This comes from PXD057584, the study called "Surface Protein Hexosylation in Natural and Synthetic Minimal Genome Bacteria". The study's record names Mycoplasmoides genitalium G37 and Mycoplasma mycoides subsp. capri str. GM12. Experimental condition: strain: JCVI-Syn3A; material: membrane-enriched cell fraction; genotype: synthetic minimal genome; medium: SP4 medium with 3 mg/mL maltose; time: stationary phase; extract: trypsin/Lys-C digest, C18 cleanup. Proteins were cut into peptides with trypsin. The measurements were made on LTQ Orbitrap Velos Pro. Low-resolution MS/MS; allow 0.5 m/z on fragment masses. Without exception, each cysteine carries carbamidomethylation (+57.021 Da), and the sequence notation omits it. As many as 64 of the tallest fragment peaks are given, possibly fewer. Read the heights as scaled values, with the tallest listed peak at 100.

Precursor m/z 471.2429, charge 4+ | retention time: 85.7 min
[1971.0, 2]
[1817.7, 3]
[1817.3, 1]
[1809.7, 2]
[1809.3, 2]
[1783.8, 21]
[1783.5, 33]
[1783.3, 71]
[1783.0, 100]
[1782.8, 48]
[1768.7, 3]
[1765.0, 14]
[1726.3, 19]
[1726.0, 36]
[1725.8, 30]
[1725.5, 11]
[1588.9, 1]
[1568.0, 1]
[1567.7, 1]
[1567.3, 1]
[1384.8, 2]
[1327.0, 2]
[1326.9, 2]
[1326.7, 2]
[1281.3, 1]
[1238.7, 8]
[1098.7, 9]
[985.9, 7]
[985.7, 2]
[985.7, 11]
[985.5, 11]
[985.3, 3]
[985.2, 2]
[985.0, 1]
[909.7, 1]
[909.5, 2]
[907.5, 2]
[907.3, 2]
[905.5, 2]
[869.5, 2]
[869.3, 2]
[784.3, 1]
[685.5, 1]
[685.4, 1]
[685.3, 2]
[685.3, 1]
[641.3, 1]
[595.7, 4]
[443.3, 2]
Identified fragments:
y9+	985.5
y10+	1098.7
y12+	1326.9
y15+	1726.0
y16+	1783.0
b15+	1588.9
y16-H2O+	1765.0
a8+	869.5
Top hit: VGFDHIDIPTGHELGFK
Assignment confidence: very low, 30%
Alternatives: none